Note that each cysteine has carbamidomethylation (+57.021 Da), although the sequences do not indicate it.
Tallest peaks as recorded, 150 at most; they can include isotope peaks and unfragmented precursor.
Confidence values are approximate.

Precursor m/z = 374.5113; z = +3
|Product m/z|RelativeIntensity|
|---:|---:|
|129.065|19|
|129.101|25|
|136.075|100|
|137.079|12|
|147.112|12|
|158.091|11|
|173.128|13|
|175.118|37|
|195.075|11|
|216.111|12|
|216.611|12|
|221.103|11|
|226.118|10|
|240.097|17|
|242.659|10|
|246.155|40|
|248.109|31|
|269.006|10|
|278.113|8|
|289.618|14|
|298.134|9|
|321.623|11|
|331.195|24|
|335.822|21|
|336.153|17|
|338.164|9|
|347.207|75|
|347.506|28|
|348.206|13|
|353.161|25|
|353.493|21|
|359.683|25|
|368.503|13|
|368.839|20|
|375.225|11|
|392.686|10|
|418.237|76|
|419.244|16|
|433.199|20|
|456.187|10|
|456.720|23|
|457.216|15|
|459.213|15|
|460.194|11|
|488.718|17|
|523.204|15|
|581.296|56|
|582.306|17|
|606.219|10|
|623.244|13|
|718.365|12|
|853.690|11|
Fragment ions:
- 136.075: immonium Y
- 137.079: immonium Y iso1
- 158.091: y1-17
- 175.118: y1
- 240.097: b2-17
- 246.155: y2
- 336.153: int. YAT
- 347.207: y3
- 359.683: y6^2
- 368.503: parent-18^3
- 368.839: parent-17^3
- 418.237: y4
- 419.244: y4 iso1
- 433.199: y7^2
- 488.718: y8-17^2
- 523.204: b4-18
- 581.296: y5
- 718.365: y6
Rank 1: QQM(ox)HYATAR, probability 99%
Theoretical neutral mass: 1120.5084 Da
Bonds covered: 7 of 8
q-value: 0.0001
From protein: DNA replication licensing factor MCM2 (mcm-2, Q9XXI9)
Protein's organism: Caenorhabditis elegans
Measured neutral mass: 1120.512 Da

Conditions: organism=Caenorhabditis elegans. Sample conditions: material: embryos; treatment: heat stress (26 °C); extract: GFP-Trap immunoprecipitation. Protein digestion was performed with trypsin. The instrument was Orbitrap Exploris 480, and the fragmentation method was HCD.